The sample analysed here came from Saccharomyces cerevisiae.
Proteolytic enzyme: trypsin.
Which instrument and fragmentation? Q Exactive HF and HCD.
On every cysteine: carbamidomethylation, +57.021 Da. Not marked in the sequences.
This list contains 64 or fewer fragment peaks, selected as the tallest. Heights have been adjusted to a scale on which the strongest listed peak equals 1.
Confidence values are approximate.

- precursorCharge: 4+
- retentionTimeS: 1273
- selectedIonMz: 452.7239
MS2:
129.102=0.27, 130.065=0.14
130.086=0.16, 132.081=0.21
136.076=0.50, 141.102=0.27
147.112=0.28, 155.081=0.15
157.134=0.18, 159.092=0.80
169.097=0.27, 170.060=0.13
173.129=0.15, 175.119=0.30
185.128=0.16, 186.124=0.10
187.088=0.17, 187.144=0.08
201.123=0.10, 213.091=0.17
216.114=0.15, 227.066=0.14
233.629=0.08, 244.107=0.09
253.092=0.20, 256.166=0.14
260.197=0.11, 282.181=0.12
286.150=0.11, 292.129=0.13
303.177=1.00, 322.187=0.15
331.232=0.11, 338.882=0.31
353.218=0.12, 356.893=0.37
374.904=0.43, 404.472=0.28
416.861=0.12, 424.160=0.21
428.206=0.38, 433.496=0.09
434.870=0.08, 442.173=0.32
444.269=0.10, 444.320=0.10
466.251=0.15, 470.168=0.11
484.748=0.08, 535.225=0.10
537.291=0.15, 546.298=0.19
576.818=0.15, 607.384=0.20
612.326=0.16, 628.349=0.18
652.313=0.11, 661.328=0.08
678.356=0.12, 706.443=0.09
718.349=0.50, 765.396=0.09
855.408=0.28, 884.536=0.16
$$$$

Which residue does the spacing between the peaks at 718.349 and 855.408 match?
The step is 137.059; histidine (H) has residue mass 137.059 and matches it.

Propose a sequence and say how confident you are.
  EDGWPALAIHGDKDQR	near certain

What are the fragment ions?
175.12 y1 +R, 303.18 y2 +Q, 546.30 y4 +KD, 661.33 y5 +D, 718.35 y6 +G, 855.41 y7 +H, 428.21 y7(2+), 484.75 y8(2+) +I, 612.33 y11(2+) +ALA, 286.15 y2-17, 227.07 b2-18, 470.17 b4-18, 256.17 ALA internal, 282.18 PAL internal, 322.19 AIH internal, 353.22 PALA internal, 159.09 immonium W

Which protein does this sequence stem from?
ATP-dependent RNA helicase DBP2 (DBP2, P24783), residues 382 to 397.

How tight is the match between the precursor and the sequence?
Error +0.9 ppm vs. calculated m/z 452.7235.

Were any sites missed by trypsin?
Number missed: 1, directly after K13.

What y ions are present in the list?
y1, y2, y4, y5, y6, y7, y8 and y11.